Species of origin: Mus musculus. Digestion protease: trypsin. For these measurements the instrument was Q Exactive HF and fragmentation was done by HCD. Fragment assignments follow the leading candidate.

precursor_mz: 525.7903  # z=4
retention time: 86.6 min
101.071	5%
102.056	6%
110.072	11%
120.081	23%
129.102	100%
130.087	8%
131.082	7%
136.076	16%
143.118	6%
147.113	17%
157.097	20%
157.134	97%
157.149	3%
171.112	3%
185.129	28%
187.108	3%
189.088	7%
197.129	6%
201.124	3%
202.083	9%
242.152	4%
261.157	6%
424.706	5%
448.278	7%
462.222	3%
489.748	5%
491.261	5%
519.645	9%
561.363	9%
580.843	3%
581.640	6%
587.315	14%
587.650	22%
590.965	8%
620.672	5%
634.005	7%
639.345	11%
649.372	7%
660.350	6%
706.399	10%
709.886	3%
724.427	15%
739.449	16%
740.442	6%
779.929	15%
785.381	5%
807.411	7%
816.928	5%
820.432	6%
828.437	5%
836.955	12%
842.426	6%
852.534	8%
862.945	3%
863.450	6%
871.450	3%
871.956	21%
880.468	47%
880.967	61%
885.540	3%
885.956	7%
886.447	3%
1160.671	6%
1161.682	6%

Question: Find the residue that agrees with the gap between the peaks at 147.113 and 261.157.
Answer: The interval measures 114.044 and matches asparagine (N), residue mass 114.043.

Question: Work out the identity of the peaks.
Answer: y1 +K at 147.113; y2 +N at 261.157; y2(2+) at 131.082; y7 at 885.540; y9 +FQ at 1160.671; y9(2+) at 580.843; y10(2+) +H at 649.372; y11(2+) +N at 706.399; y12(2+) +F at 779.929; y13(2+) +N at 836.955; y14(2+) +S at 880.468; y14(3+) at 587.315; y16(3+) +GV at 639.345; b2 +AL at 185.129; b3 +G at 242.152; b14(2+) at 807.411; y1-18 at 129.102; y1-17 at 130.087; y13-17(2+) at 828.437; y14-18(2+) at 871.450; y14-17(2+) at 871.956; b9-17(2+) at 462.222; a2 at 157.134; int(LG-28) at 143.118; int(GV) at 157.097; int(LG) at 171.112; int(VS) at 187.108; int(SN) at 202.083; Q immonium at 101.071; E immonium at 102.056; H immonium at 110.072; F immonium at 120.081; y14(3+) iso1 at 587.650; y14(2+) iso1 at 880.967; y9 iso1 at 1161.682

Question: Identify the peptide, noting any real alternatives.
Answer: ALGVSNFNHFQIERLLNK
Est. probability: 99%

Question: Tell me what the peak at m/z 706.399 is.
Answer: For m/z 706.399, the assignment is y11(2+): the last 11 residues (NHFQIERLLNK), charge 2+.